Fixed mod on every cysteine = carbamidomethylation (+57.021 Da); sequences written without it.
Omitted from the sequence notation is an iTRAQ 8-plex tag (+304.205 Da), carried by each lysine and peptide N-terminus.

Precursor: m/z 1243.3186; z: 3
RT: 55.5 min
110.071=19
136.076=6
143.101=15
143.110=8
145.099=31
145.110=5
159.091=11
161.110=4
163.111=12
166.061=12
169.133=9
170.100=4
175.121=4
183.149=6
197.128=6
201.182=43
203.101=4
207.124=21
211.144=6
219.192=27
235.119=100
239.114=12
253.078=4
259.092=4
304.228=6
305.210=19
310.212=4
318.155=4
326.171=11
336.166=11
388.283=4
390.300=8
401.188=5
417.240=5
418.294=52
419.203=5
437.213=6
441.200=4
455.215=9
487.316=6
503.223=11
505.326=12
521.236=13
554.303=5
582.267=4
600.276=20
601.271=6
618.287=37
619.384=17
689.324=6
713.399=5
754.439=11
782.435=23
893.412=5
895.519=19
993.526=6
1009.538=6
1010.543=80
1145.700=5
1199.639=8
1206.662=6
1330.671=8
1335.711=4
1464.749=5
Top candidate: LSNYLDPVEELSWDKPIVQGFAPHTTY
Match probability: 0.99
PTMs: only the fixed ones
Error: -1.5 ppm
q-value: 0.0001
Precursor neutral mass: 3726.934 Da
Order not fixed by the main ion series: N3-Y4, P7-V8, L11-K15, P16-Q19, G20-F21, H24-Y27
Matched peaks: 110.071 = immonium H, 136.076 = immonium Y, 159.091 = immonium W, 169.133 = internal-PV-CO, 183.149 = internal-PI-CO, 197.128 = internal-PV, 203.101 = internal-TT, 207.124 = internal-PH-CO, 211.144 = internal-PI, 235.119 = internal-PH, 239.114 = internal-HT, 259.092 = internal-EE, 305.210 = whole tag, 310.212 = internal-PIV, 318.155 = internal-PHT-H2O, 326.171 = internal-LDP, 336.166 = internal-PHT, 390.300 = a1, 418.294 = b1, 437.213 = internal-PHTT, 441.200 = internal-DPVE, 455.215 = internal-PVEE, 487.316 = b2-H2O, 503.223 = y4-H2O, 505.326 = b2, 521.236 = y4, 600.276 = y5-H2O, 618.287 = y5, 689.324 = y6, 754.439 = a4, 782.435 = b4, 893.412 = y8, 895.519 = b5, 993.526 = b6-NH3, 1010.543 = b6, 1199.639 = b15^2+, 1206.662 = b8, 1330.671 = y12, 1335.711 = b9, 1464.749 = b10

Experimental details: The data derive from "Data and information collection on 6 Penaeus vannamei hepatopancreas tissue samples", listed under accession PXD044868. Sampled organism(s): Penaeus vannamei. Sample details: material: hepatopancreas; treatment: white spot syndrome virus infection; time: 12 h post infection. Proteins were subjected to digestion with trypsin. The instrument in this experiment was Q Exactive HF.